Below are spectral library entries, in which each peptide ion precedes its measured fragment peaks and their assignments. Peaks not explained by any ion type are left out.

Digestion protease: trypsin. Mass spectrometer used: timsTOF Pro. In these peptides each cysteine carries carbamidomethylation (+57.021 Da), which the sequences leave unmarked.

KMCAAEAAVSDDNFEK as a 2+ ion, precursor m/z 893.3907
537.264	13 [y4+]
562.244	10 [b5+]
652.291	13 [y5+]
691.290	22 [b6+]
762.324	15 [b7+]
833.359	24 [b8+]
854.349	32 [y7+]
932.428	22 [b9+]
953.418	26 [y8+]
1024.451	23 [y9+]
1095.490	23 [y10+]
1224.542	12 [y11+]
1249.509	11 [b12+]
1295.574	12 [y12+]
1510.628	12 [b14+]
1657.680	11 [y15+]
1785.772	1000 [p+]
Estimated probability: 99%

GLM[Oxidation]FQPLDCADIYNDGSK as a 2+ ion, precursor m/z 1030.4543
318.152	25 [b3+]
437.219	16 [a4+]
447.205	10 [b4-H2O+]
465.216	61 [b4+]
503.211	27 [y5-NH3+]
520.232	52 [y5+]
529.279	13 [b5-CH4SO+]
593.274	185 [b5+]
665.283	19 [y6-H2O+]
690.324	27 [b6+]
803.417	37 [b7+]
918.437	41 [b8+]
982.439	37 [y9+]
1078.472	14 [b9+]
1257.506	23 [y11+]
1467.636	191 [y13+]
1889.807	44 [y16+]
2059.909	1000 [p+]
Estimated probability: 99%